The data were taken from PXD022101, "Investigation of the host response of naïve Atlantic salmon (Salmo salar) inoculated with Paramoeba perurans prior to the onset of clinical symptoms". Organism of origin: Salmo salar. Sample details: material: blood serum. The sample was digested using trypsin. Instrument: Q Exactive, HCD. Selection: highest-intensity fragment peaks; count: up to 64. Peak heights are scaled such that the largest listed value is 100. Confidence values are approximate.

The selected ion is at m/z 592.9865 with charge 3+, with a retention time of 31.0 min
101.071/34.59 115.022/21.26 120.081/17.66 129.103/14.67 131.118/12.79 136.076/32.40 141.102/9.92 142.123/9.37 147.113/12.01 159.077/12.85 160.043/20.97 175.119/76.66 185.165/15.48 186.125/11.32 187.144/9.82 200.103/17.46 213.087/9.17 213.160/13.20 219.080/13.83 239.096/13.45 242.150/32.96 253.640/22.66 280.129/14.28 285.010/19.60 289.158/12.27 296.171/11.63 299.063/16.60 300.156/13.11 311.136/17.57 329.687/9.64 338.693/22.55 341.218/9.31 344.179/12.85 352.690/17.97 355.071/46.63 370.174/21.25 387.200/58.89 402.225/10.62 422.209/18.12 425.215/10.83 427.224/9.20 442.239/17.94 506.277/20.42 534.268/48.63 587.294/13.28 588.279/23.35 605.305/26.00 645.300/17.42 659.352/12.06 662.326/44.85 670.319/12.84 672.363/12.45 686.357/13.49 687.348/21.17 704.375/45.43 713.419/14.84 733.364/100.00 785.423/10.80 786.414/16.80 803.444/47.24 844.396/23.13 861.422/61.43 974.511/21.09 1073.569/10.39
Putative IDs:
* QK[Carbamidomethyl]QYVVLQAQFPDR	low, 45%
* [Carbamidomethyl]-QKQYVVLQAQFPDR	very low, 25%
The doubt is over which residue is modified.
Peak assignments for the leading candidate: 733.364 [y_6]; 175.119 [y_1]; 861.422 [y_7]; 387.200 [y_3]; 534.268 [y_4]; 803.444 [b_6]; 704.375 [b_5]; 662.326 [y_5]; 101.071 [a_1]; 242.150 [internal LQ]; 136.076 [Imm-Y]; 605.305 [b_4]; 588.279 [b_4-NH3]; 844.396 [y_7-NH3]; 370.174 [y_3-NH3]; 687.348 [b_5-NH3]; 974.511 [y_8]; 422.209 [y_7-H2O^2]; 352.690 [b_5^2]; 442.239 [b_3]; 120.081 [Imm-F]; 200.103 [internal QA]; 645.300 [y_5-NH3]; 786.414 [b_6-NH3]; 185.165 [internal VL-CO]; 686.357 [b_5-H2O]; 587.294 [b_4-H2O]; 213.160 [internal VL]; 344.179 [b_5-NH3^2]; 659.352 [y_11-H2O^2]; 296.171 [b_2-H2O]; 425.215 [b_3-NH3]; 402.225 [b_6^2]; 1073.569 [y_9]; 341.218 [internal VLQ]; 213.087 [internal PD]